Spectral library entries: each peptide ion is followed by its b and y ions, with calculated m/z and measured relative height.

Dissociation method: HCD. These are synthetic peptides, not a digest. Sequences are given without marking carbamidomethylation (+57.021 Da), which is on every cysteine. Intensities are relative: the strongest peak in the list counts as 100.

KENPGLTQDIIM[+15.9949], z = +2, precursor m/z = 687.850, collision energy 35
166.053|100 y1
258.145|3 b2
279.137|58 y2
372.188|14 b3
392.221|2 y3
492.243|3 b9 2+
526.262|5 b5
639.346|19 b6
740.394|7 b7
868.452|4 b8
983.479|46 b9
1003.513|2 y9
1096.563|20 b10
1209.647|6 b11

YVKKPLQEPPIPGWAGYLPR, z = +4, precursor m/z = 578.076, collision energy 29
175.119|3 y1
263.139|10 b2
272.172|13 y2
274.663|2 y4 2+
303.174|1 y5 2+
338.692|4 y6 2+
361.878|1 b9 3+
385.256|14 y3
391.234|1 b3
431.732|2 y7 2+
493.787|4 b8 2+
508.769|21 y9 2+
519.329|2 b4
542.313|15 b9 2+
545.308|2 b14 3+
548.319|17 y4
590.840|10 b10 2+
605.341|100 y5
647.382|53 b11 2+
662.364|2 y12 2+
676.378|47 y6
695.908|2 b12 2+
724.419|37 b13 2+
817.459|6 b14 2+
857.524|2 b7
862.457|6 y7
881.488|3 b16 2+
919.478|14 y8
986.567|6 b8
1016.531|7 y9
1293.757|4 b11

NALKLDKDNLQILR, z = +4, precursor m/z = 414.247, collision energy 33
144.605|1 y2 2+
175.119|58 y1
186.087|9 b2
201.147|3 y3 2+
288.203|73 y2
299.171|6 b3
372.212|1 y9 3+
401.287|100 y3
449.753|1 b8 2+
452.605|3 y11 3+
493.956|2 b13 3+
500.301|9 y8 2+
513.979|1 y13 3+
529.346|41 y4
557.814|8 y9 2+
563.317|3 b10 2+
614.356|10 y10 2+
642.430|5 y5
655.377|3 b6
678.404|8 y11 2+
756.473|6 y6
871.500|9 y7
898.499|2 b8
999.595|3 y8
1114.621|2 y9
1227.706|2 y10

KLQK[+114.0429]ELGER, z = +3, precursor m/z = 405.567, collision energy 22
175.119|4 y1
237.637|7 y4 2+
242.186|5 b2
304.162|4 y2
306.695|10 b4 2+
361.183|100 y3
370.245|20 b3
371.216|12 b5 2+
423.227|23 y6 2+
427.758|17 b6 2+
474.267|47 y4
487.257|4 y7 2+
543.799|6 y8 2+
603.310|20 y5
612.383|4 b4
741.425|14 b5